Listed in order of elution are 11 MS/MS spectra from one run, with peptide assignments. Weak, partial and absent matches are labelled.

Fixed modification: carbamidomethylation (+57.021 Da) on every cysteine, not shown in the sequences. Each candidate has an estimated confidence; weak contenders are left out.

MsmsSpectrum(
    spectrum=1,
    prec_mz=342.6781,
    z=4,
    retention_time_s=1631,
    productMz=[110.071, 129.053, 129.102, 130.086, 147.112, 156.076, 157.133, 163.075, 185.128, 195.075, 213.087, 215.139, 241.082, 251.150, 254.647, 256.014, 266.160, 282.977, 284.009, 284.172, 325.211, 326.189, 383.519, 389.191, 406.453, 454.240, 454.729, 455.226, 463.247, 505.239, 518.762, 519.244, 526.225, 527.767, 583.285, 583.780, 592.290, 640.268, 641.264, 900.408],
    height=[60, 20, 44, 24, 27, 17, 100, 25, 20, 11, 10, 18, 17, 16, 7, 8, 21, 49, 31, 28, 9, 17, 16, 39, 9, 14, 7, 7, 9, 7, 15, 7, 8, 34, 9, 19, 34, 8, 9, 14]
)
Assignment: ALQ[+0.9840]EERNELHK (confidence 0.98)
Protein: Beta-taxilin (TXLNB, Q8N3L3)
Residues: 446-456
Species: Homo sapiens
What each peak is: 147.112 is y1, 284.172 is y2, 463.247 is y7 2+, 527.767 is y8 2+, 592.290 is y9 2+, 185.128 is b2, 129.102 is y1-H2O, 130.086 is y1-NH3, 266.160 is y2-H2O, 254.647 is y4-H2O 2+, 454.240 is y7-H2O 2+, 454.729 is y7-NH3 2+, 518.762 is y8-H2O 2+, 583.285 is y9-H2O 2+, 583.780 is y9-NH3 2+, 157.133 is a2, 251.150 is internal LH, 110.071 is imm H

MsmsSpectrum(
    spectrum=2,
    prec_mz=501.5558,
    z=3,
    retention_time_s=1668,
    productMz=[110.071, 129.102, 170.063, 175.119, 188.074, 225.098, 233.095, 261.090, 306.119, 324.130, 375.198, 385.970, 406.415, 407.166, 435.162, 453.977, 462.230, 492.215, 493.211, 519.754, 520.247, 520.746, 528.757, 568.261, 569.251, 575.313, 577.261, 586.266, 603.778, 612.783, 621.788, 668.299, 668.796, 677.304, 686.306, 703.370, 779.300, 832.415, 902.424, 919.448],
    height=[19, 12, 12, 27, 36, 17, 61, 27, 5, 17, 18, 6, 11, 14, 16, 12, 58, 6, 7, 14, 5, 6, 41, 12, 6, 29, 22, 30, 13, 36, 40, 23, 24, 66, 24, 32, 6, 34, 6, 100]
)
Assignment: MEAN[+0.9840]HSEQLSAER (confidence 0.99)
Protein: Beta-taxilin (TXLNB, Q8N3L3)
Residues: 1-13
Species: Homo sapiens
What each peak is: 175.119 is y1, 375.198 is y3, 462.230 is y4, 575.313 is y5, 703.370 is y6, 832.415 is y7, 919.448 is y8, 528.757 is y9 2+, 586.266 is y10 2+, 621.788 is y11 2+, 686.306 is y12 2+, 261.090 is b2, 902.424 is y8-NH3, 519.754 is y9-H2O 2+, 520.247 is y9-NH3 2+, 577.261 is y10-H2O 2+, 612.783 is y11-H2O 2+, 677.304 is y12-H2O 2+, 233.095 is a2, 225.098 is internal HS, 324.130 is internal AN[+0.9840]H, 110.071 is imm H

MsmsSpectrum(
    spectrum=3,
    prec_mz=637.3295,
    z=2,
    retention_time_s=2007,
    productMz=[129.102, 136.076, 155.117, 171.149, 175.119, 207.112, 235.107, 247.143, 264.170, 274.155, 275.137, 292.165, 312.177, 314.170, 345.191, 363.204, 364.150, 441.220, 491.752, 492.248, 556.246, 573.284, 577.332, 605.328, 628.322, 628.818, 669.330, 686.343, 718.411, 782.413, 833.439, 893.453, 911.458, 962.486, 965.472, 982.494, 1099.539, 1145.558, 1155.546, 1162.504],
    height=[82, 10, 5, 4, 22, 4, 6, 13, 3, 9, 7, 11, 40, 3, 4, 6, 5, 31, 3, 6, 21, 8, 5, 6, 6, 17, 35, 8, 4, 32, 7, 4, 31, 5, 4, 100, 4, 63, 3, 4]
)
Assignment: KYAELLDEHR (confidence 0.99)
Protein: Beta-taxilin (TXLNB, Q8N3L3)
Residues: 168-177
Species: Homo sapiens
What each peak is: 175.119 is y1, 312.177 is y2, 441.220 is y3, 556.246 is y4, 669.330 is y5, 782.413 is y6, 911.458 is y7, 982.494 is y8, 491.752 is y8 2+, 1145.558 is y9, 573.284 is y9 2+, 292.165 is b2, 363.204 is b3, 492.248 is b4, 605.328 is b5, 718.411 is b6, 833.439 is b7, 962.486 is b8, 1099.539 is b9, 893.453 is y7-H2O, 965.472 is y8-NH3, 274.155 is b2-H2O, 275.137 is b2-NH3, 345.191 is b3-H2O, 264.170 is a2, 577.332 is a5, 628.322 is p-H2O 2+, 628.818 is p-NH3 2+, 207.112 is internal YA-CO, 235.107 is internal YA, 314.170 is internal AEL, 364.150 is internal YAE, 136.076 is imm Y

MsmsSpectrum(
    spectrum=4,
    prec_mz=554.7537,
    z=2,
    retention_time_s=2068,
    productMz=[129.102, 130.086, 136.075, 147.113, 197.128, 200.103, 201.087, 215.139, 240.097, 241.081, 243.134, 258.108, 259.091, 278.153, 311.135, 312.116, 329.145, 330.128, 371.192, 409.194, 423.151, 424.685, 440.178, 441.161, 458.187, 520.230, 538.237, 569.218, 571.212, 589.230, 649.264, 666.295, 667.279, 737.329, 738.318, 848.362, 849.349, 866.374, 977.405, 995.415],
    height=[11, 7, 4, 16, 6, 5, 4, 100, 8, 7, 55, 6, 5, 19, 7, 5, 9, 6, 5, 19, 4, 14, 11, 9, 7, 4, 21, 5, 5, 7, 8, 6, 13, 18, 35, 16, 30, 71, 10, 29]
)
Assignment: LEQAQ[+0.9840]EMMK (confidence 0.95)
Protein: Beta-taxilin (TXLNB, Q8N3L3)
Residues: 314-322
Species: Homo sapiens
What each peak is: 147.113 is y1, 278.153 is y2, 409.194 is y3, 538.237 is y4, 667.279 is y5, 738.318 is y6, 866.374 is y7, 995.415 is y8, 243.134 is b2, 371.192 is b3, 129.102 is y1-H2O, 130.086 is y1-NH3, 520.230 is y4-H2O, 649.264 is y5-H2O, 848.362 is y7-H2O, 849.349 is y7-NH3, 424.685 is y7-H2O 2+, 977.405 is y8-H2O, 215.139 is a2, 200.103 is internal QA, 201.087 is internal AQ[+0.9840], 240.097 is internal EQ-H2O, 241.081 is internal Q[+0.9840]E-H2O, 258.108 is internal EQ, 259.091 is internal Q[+0.9840]E, 311.135 is internal EQA-H2O, 312.116 is internal AQ[+0.9840]E-H2O, 329.145 is internal EQA, 330.128 is internal AQ[+0.9840]E, 458.187 is internal EQAQ[+0.9840]

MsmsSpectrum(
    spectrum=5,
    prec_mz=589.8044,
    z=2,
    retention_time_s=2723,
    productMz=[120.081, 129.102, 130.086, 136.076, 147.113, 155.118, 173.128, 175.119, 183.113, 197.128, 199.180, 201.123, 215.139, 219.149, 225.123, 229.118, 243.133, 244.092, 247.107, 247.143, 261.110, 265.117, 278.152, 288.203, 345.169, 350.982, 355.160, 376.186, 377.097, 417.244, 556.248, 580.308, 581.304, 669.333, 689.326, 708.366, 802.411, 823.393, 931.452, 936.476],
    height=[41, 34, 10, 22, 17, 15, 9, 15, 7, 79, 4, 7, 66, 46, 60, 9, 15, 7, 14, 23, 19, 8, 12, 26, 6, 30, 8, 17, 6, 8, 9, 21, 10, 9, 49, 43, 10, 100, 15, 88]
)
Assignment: [+42.0106]-SIIDQYELR (confidence 0.99)
Protein: Beta-taxilin (TXLNB, Q8N3L3)
Residues: 284-292
Species: Homo sapiens
What each peak is: 175.119 is y1, 288.203 is y2, 417.244 is y3, 580.308 is y4, 708.366 is y5, 823.393 is y6, 936.476 is y7, 243.133 is b2, 225.123 is b2-H2O, 215.139 is a2, 201.123 is internal ID-CO, 229.118 is internal ID, 244.092 is internal DQ, 136.076 is imm Y

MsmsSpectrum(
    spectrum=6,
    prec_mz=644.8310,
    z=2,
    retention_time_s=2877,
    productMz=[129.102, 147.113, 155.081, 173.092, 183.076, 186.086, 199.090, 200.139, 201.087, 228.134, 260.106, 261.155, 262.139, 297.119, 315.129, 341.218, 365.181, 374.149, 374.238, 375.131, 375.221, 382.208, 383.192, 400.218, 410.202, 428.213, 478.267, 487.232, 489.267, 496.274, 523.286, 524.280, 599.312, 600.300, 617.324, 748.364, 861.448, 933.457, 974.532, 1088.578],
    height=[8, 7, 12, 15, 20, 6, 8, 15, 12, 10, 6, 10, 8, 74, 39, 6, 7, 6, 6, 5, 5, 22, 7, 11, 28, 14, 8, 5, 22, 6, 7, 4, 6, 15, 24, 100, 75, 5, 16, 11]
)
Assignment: EANLLMQN[+0.9840]LNK (confidence 0.60); else EANLLMQNLN[+0.9840]K (confidence 0.35)
Protein: Beta-taxilin (TXLNB, Q8N3L3)
Residues: 144-154
Species: Homo sapiens
What each peak is, taking the likeliest candidate: 147.113 is y1, 261.155 is y2, 374.238 is y3, 489.267 is y4, 617.324 is y5, 748.364 is y6, 861.448 is y7, 974.532 is y8, 1088.578 is y9, 201.087 is b2, 315.129 is b3, 428.213 is b4, 129.102 is y1-H2O, 600.300 is y5-NH3, 183.076 is b2-H2O, 297.119 is b3-H2O, 410.202 is b4-H2O, 523.286 is b5-H2O, 173.092 is a2, 400.218 is a4, 186.086 is internal AN, 200.139 is internal NL-CO, 228.134 is internal NL, 260.106 is internal MQ, 341.218 is internal NLL, 375.131 is internal MQN[+0.9840]

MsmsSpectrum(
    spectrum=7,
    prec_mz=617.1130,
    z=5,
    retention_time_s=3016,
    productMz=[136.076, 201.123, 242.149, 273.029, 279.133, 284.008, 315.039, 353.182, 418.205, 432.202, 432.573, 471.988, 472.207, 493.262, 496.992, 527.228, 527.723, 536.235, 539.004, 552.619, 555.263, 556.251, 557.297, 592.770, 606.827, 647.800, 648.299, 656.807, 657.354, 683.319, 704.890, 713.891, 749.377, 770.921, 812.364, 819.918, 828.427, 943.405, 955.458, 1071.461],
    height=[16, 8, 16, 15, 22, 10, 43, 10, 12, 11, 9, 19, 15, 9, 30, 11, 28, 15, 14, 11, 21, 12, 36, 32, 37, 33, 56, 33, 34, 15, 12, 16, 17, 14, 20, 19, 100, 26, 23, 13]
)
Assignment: RKEVTSHFQVTLNDIQLQMEQHNER as its M+1 isotope (confidence 0.90)
Protein: Alpha-taxilin (TXLNA, P40222)
Residues: 270-294
Species: Homo sapiens
What each peak is: 418.205 is y3, 555.263 is y4, 683.319 is y5, 812.364 is y6, 943.405 is y7, 472.207 is y7 2+, 1071.461 is y8, 536.235 is y8 2+, 592.770 is y9 2+, 656.807 is y10 2+, 493.262 is b8 2+, 557.297 is b9 2+, 606.827 is b10 2+, 657.354 is b11 2+, 713.891 is b12 2+, 770.921 is b13 2+, 828.427 is b14 2+, 552.619 is b14 3+, 527.228 is y8-H2O 2+, 527.723 is y8-NH3 2+, 647.800 is y10-H2O 2+, 648.299 is y10-NH3 2+, 704.890 is b12-H2O 2+, 819.918 is b14-NH3 2+, 201.123 is internal VT, 242.149 is internal IQ

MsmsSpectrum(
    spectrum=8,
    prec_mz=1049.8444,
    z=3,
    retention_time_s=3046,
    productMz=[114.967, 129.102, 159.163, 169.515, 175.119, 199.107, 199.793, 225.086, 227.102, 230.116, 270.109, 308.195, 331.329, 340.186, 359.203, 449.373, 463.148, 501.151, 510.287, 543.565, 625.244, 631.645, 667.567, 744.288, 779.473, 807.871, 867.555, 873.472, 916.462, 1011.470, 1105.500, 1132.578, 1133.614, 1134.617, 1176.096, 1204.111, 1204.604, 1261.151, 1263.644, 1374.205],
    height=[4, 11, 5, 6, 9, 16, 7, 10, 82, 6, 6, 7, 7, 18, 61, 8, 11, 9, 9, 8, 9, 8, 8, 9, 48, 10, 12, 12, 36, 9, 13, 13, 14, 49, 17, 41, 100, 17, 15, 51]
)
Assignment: [+43.0058]-ETQPEIGSSQESADAALKEPEQPPLIPSR (confidence 0.60)
What each peak is: 175.119 is y1, 359.203 is y3, 779.473 is y7, 1133.614 is y10, 1204.111 is y23 2+, 510.287 is y9-NH3 2+, 308.195 is internal PPL, 340.186 is internal PEI, 1204.604 is y23 2+ M+1

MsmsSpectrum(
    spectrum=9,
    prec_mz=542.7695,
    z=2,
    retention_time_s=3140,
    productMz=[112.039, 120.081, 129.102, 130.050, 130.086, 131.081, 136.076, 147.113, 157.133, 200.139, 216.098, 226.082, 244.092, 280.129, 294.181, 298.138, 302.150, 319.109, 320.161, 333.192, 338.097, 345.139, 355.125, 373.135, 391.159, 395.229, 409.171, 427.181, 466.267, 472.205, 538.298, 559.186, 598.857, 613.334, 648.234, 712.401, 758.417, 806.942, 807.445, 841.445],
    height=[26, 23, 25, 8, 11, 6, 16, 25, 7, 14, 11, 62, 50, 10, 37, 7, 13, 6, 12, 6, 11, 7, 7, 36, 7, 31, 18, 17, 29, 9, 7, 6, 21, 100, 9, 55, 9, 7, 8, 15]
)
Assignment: [+42.0106]-SNEVFATFK (confidence 0.99)
Protein: Beta-taxilin (TXLNB, Q8N3L3)
Residues: 377-385
Species: Homo sapiens
What each peak is: 147.113 is y1, 294.181 is y2, 395.229 is y3, 466.267 is y4, 613.334 is y5, 712.401 is y6, 841.445 is y7, 130.050 is b1, 244.092 is b2, 373.135 is b3, 472.205 is b4, 129.102 is y1-H2O, 130.086 is y1-NH3, 226.082 is b2-H2O, 355.125 is b3-H2O, 216.098 is a2, 345.139 is a3, 302.150 is internal FAT-H2O, 320.161 is internal FAT, 120.081 is imm F

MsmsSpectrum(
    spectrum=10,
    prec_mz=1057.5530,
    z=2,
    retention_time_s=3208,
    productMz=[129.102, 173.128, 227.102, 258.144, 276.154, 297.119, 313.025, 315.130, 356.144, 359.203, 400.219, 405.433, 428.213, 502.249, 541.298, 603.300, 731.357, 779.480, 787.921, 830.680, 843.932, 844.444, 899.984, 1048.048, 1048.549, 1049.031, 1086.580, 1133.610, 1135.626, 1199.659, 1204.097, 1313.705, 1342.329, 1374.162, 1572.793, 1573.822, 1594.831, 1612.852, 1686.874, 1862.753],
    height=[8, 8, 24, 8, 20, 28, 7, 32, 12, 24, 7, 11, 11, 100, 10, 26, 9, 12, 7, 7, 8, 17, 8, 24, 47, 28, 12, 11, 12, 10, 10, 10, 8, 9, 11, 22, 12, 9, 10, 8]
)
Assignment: EANLLMQNLNKLQTPEEK as its M+1 isotope (confidence 0.90)
Protein: Beta-taxilin (TXLNB, Q8N3L3)
Residues: 144-161
Species: Homo sapiens
What each peak is: 276.154 is y2, 502.249 is y4, 603.300 is y5, 731.357 is y6, 844.444 is y7, 1086.580 is y9, 1199.659 is y10, 1313.705 is y11, 1572.793 is y13, 899.984 is y15 2+, 315.130 is b3, 428.213 is b4, 541.298 is b5, 129.102 is y1-H2O, 258.144 is y2-H2O, 297.119 is b3-H2O, 1594.831 is b14-NH3, 400.219 is a4, 1048.048 is p-H2O 2+, 1048.549 is p-NH3 2+, 227.102 is internal PE, 356.144 is internal PEE

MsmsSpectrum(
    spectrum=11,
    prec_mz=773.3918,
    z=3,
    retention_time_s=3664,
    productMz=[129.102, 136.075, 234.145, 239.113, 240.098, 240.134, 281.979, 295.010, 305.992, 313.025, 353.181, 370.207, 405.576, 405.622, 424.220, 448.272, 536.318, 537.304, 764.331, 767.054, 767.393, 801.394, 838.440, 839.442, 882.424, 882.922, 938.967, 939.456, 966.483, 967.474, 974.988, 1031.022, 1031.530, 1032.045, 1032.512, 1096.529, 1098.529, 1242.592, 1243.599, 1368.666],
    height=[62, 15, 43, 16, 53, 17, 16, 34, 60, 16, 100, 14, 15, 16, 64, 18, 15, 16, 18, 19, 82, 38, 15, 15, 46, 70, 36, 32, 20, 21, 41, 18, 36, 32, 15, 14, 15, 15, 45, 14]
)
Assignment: QQLALYTEKFEEFQN[+0.9840]TLSK (confidence 0.65); else QQLALYTEKFEEFQ[+0.9840]NTLSK (confidence 0.35)
Protein: Alpha-taxilin (TXLNA, P40222)
Residues: 385-403
Species: Homo sapiens
What each peak is, taking the likeliest candidate: 234.145 is y2, 448.272 is y4, 838.440 is y7, 967.474 is y8, 1096.529 is y9, 1243.599 is y10, 801.394 is y13 2+, 882.922 is y14 2+, 939.456 is y15 2+, 974.988 is y16 2+, 1031.530 is y17 2+, 370.207 is b3, 129.102 is y1-H2O, 966.483 is y16-NH3 2+, 239.113 is b2-H2O, 240.098 is b2-NH3, 353.181 is b3-NH3, 424.220 is b4-NH3, 536.318 is b5-H2O, 537.304 is b5-NH3, 767.393 is p-H2O 3+, 136.075 is imm Y, 839.442 is y7 M+1

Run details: Sample: Homo sapiens. Proteolysis: trypsin. The technique used to fragment the peptides was HCD.